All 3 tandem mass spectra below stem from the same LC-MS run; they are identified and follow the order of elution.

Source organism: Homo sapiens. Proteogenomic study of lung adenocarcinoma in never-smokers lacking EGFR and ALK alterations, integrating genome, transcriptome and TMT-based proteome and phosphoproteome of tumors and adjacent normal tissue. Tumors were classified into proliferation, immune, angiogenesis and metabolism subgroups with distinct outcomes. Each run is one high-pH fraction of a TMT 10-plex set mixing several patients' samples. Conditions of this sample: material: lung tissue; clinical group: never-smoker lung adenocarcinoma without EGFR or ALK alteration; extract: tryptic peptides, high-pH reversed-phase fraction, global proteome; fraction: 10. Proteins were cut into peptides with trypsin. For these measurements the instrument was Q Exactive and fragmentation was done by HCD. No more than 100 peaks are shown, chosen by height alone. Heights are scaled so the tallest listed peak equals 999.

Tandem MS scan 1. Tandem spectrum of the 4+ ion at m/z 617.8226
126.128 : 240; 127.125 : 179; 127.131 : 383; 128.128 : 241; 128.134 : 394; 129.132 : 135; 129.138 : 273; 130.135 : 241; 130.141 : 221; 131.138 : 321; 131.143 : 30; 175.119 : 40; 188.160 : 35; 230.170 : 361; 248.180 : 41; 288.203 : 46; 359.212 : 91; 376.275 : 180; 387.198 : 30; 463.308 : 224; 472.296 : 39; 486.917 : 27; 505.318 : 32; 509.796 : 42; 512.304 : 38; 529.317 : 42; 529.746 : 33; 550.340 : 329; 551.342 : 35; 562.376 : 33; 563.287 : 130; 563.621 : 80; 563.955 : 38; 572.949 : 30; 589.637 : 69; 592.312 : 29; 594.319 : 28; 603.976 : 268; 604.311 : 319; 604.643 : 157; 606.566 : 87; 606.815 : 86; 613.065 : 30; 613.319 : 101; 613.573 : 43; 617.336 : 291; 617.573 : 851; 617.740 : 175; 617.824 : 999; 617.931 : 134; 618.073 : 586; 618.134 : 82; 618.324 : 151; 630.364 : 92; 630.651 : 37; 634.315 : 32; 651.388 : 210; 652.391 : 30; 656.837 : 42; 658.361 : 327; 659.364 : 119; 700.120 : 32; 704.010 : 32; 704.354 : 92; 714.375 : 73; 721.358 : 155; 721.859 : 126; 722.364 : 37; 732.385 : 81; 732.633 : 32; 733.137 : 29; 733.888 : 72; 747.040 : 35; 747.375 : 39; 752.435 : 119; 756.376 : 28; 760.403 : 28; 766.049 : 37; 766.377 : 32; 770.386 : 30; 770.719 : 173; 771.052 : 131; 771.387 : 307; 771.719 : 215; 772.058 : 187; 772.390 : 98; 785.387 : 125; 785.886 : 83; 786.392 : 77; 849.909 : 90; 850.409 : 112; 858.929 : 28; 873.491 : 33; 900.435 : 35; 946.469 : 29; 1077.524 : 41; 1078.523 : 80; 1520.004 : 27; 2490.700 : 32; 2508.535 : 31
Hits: {"[TMT6plex]-ELGETREREEQETTSSK[TMT6plex] as its M+1 isotope": "99%"}
Molecular formula: C95[13C]8H173N27[15N]2O40
Theoretical neutral mass: 2466.2604 Da
Protein: Nucleoprotein TPR (TPR, P12270)
Protein's organism: Homo sapiens
Order taken from the database: T5-R8, Q11-E12
Assignments: tag reporter = 126.128; tag reporter = 127.125; tag reporter = 127.131; tag reporter = 128.128; tag reporter = 128.134; tag reporter = 129.132; tag reporter = 129.138; tag reporter = 130.135; tag reporter = 130.141; tag reporter = 131.138; tag reporter = 131.143; whole tag = 230.170; b1 = 359.212; y1 = 376.275; int. ETR = 387.198; y2 = 463.308; b2 = 472.296; b10+++ = 486.917; b3 = 529.317; y3 = 550.340; y3 iso1 = 551.342; b8-NH3++ = 592.312; y13+++ = 603.976; y13+++ iso1 = 604.311; y13+++ iso2 = 604.643; parent-H2O++++ = 613.065; parent-NH3++++ = 613.319; parent-NH3++++ iso1 = 613.573; parent++++ = 617.573; parent++++ iso1 = 617.824; parent++++ iso2 = 618.073; parent++++ iso3 = 618.324; a4 = 630.364; y9++ = 634.315; y4 = 651.388; y4 iso1 = 652.391; b9-NH3++ = 656.837; b4 = 658.361; b4 iso1 = 659.364; b10-NH3++ = 721.358; b10-NH3++ iso1 = 721.859; b10-NH3++ iso2 = 722.364; y5 = 752.435; b11-NH3++ = 785.387; b11-NH3++ iso1 = 785.886; b11-NH3++ iso2 = 786.392; b12-NH3++ = 849.909; b12-NH3++ iso1 = 850.409; b13-NH3++ = 900.435

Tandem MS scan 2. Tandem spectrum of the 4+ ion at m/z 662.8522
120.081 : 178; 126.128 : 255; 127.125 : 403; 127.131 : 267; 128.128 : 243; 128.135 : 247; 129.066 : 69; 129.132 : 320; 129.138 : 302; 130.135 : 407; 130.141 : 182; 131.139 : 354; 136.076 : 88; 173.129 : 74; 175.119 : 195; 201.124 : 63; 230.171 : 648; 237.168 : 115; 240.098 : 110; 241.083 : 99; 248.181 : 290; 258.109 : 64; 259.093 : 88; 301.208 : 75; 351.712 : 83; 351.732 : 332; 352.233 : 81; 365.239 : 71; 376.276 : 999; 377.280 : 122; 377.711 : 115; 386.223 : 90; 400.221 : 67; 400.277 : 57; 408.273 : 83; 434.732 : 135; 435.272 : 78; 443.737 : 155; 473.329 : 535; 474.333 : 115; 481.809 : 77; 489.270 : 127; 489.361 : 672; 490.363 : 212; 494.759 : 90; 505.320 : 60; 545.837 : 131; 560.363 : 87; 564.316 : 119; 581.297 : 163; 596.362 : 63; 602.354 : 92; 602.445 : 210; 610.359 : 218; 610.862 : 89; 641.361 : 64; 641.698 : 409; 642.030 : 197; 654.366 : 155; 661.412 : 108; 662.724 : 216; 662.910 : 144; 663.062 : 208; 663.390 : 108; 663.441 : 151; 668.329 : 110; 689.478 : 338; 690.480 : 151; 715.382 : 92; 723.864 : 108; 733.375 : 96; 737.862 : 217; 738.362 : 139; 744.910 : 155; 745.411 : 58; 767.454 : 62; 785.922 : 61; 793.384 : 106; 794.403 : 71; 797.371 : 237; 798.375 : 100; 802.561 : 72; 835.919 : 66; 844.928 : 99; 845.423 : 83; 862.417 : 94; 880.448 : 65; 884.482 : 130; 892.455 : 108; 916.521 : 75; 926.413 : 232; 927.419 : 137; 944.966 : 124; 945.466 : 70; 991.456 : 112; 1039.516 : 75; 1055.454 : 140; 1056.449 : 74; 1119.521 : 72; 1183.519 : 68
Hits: {"[TMT6plex]-AELGN[Deamidated]SRDWSQITAEVTSPK[TMT6plex]": "95%"}
Molecular formula: C109[13C]8H188N28[15N]2O39
Theoretical neutral mass: 2647.3859 Da
Mass error: -2.3 ppm
Protein: Villin-1 (VIL1, P09327)
Protein's organism: Homo sapiens
Order taken from the database: E2-N5, S6-Q11, V16-T17
Assignments: tag reporter = 126.128; tag reporter = 127.125; tag reporter = 127.131; tag reporter = 128.128; tag reporter = 128.135; tag reporter = 129.132; tag reporter = 129.138; tag reporter = 130.135; tag reporter = 130.141; tag reporter = 131.139; whole tag = 230.171; y2++ = 237.168; b1 = 301.208; y1 = 376.276; y1 iso1 = 377.280; y2 = 473.329; y2 iso1 = 474.333; y3 = 560.363; b5 = 715.382; b11++ = 737.862; b11++ iso1 = 738.362; b12++ = 794.403; b13-H2O++ = 835.919; b13++ = 844.928; b13++ iso1 = 845.423; b14++ = 880.448; b15++ = 944.966; b15++ iso1 = 945.466

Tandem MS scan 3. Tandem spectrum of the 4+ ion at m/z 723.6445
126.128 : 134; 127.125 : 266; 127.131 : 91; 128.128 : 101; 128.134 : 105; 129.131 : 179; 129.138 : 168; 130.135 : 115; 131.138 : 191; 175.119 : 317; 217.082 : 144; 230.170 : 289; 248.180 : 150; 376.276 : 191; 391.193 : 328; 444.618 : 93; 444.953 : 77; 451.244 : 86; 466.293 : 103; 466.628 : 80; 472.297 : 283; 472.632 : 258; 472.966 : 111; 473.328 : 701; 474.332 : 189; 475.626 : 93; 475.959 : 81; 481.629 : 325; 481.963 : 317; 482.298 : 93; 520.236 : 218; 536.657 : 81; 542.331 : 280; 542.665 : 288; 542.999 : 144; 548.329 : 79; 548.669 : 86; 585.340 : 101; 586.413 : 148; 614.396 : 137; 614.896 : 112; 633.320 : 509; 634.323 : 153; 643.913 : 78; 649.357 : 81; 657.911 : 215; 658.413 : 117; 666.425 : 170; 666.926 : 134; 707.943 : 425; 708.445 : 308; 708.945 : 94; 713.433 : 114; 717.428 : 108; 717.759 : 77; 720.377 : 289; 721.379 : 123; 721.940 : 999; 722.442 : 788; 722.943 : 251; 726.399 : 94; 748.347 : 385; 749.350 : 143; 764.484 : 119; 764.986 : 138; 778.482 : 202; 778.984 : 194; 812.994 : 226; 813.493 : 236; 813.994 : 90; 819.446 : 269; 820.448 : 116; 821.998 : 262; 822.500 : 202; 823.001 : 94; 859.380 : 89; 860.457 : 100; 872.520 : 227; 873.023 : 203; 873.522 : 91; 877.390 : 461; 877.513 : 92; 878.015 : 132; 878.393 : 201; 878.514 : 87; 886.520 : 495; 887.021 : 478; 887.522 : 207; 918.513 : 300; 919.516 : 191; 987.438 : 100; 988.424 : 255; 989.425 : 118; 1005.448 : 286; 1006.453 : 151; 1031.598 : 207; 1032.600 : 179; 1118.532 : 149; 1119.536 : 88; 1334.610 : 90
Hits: {"[TMT6plex]-K[TMT6plex]IRELESQISELQEDLESER as its M+2 isotope": "99%"}
Molecular formula: C117[13C]8H211N31[15N]2O44
Theoretical neutral mass: 2888.5497 Da
Protein: Myosin-9 (MYH9, P35579)
Protein's organism: Homo sapiens
Order taken from the database: K1-E6, S18-E19
Assignments: tag reporter = 126.128; tag reporter = 127.125; tag reporter = 127.131; tag reporter = 128.128; tag reporter = 128.134; tag reporter = 129.131; tag reporter = 129.138; tag reporter = 130.135; tag reporter = 131.138; y1 = 175.119; int. ES = 217.082; whole tag = 230.170; y3 = 391.193; b8+++ = 481.629; b8+++ iso1 = 481.963; b8+++ iso2 = 482.298; y4 = 520.236; b10+++ = 548.329; b6++ = 614.396; b6++ iso1 = 614.896; y5 = 633.320; y5 iso1 = 634.323; b7++ = 657.911; b7++ iso1 = 658.413; b8-NH3++ = 713.433; b8++ = 721.940; b8++ iso1 = 722.442; b8++ iso2 = 722.943; y6 = 748.347; y6 iso1 = 749.350; b9++ = 778.482; b9++ iso1 = 778.984; b10-H2O++ = 812.994; b10-H2O++ iso1 = 813.493; b10-H2O++ iso2 = 813.994; b10++ = 821.998; b10++ iso1 = 822.500; b10++ iso2 = 823.001; y7-H2O = 859.380; y7 = 877.390; b11-H2O++ = 877.513; b11-H2O++ iso1 = 878.015; y7 iso1 = 878.393; b11-H2O++ iso2 = 878.514; b11++ = 886.520; b11++ iso1 = 887.021; b11++ iso2 = 887.522; y8-H2O = 987.438; y8-NH3 = 988.424; y8-NH3 iso1 = 989.425; y8 = 1005.448; y8 iso1 = 1006.453; y9 = 1118.532; y9 iso1 = 1119.536; y11 = 1334.610